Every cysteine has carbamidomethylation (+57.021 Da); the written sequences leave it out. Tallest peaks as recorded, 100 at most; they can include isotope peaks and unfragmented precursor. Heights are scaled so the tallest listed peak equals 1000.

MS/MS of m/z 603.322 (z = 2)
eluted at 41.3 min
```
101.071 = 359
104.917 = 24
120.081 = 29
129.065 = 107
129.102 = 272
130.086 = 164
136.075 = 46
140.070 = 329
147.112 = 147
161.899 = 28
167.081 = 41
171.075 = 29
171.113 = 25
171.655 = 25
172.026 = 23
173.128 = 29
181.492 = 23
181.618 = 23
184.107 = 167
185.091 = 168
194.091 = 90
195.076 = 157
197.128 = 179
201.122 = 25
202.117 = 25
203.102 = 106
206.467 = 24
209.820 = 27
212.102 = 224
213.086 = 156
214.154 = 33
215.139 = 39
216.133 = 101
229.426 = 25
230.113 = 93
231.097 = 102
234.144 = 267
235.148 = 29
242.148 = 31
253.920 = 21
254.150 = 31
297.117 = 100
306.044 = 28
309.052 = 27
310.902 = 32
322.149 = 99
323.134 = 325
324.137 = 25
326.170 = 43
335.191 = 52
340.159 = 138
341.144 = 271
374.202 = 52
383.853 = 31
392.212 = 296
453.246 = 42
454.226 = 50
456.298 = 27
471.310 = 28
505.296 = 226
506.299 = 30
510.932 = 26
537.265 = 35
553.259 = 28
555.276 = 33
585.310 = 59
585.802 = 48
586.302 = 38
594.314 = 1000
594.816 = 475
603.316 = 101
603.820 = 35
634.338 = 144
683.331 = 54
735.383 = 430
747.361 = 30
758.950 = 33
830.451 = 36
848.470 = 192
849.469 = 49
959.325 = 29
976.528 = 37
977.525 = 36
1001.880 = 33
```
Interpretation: QTQLTEIGTSK (confidence 99%)
PTMs: none; Elemental formula: C50H88N14O20; Bond coverage: 9 of 10; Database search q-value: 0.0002; From protein: Translocon-associated protein subunit alpha (bma-trap-1, A0A0I9N7M7); Order not fixed by the main ion series: Q1-T2
Ions assigned:
147.112 y1+
234.144 y2+
335.191 y3+
392.212 y4+
505.296 y5+
634.338 y6+
735.383 y7+
848.470 y8+
976.528 y9+
230.113 b2+
129.102 y1-H2O+
130.086 y1-NH3+
216.133 y2-H2O+
374.202 y4-H2O+
830.451 y8-H2O+
212.102 b2-H2O+
213.086 b2-NH3+
340.159 b3-H2O+
341.144 b3-NH3+
453.246 b4-H2O+
454.226 b4-NH3+
555.276 b5-NH3+
683.331 b6-H2O+
101.071 a1+
202.117 a2+
594.314 precursor-H2O++
603.316 precursor++
171.113 internal IG
197.128 internal LT-H2O
203.102 internal TE-CO
214.154 internal QL-CO
215.139 internal LT
231.097 internal TE
242.148 internal QL
235.148 y2+ M+1
506.299 y5+ M+1
594.816 precursor-H2O++ M+1
603.820 precursor++ M+1
849.469 y8+ M+1
977.525 y9+ M+1

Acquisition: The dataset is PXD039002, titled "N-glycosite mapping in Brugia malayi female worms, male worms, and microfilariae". Sample: Brugia malayi. Enzyme: trypsin. MS instrument: Q Exactive | fragmentation: HCD.